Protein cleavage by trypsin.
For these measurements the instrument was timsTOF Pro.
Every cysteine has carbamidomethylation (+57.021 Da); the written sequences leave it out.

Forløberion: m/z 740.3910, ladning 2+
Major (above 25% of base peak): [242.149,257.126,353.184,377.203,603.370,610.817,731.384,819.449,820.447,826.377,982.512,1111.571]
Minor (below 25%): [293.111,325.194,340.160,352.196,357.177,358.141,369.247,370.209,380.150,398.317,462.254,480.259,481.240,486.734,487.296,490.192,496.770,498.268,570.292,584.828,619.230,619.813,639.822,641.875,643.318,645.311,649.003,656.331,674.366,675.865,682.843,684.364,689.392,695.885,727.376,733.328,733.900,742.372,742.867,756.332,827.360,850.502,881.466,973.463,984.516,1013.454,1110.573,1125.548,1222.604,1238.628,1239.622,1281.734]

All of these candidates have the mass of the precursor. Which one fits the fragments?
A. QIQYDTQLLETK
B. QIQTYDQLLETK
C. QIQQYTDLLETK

It is C, QIQQYTDLLETK. b and y ions that find a matching peak: 7 for A, 7 for B and 10 for C.

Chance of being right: 99%
Matched peaks: y3+ +ETK 377.203 | y5+ +LL 603.370 | y7+ +TD 819.449 | y8+ +Y 982.512 | y9+ +Q 1110.573 | y10+ +Q 1238.628 | y10++ 619.813 | b2+ +QI 242.149 | b3+ +Q 370.209 | b4+ +Q 498.268 | y10-H2O++ 610.817 | b3-H2O+ 352.196 | b3-NH3+ 353.184 | b4-H2O+ 480.259 | b4-NH3+ 481.240 | b5-H2O+ 643.318 | b8-NH3+ 973.463 | precursor-H2O++ 731.384 | int. QQ 257.126 | y10+ M+1 1239.622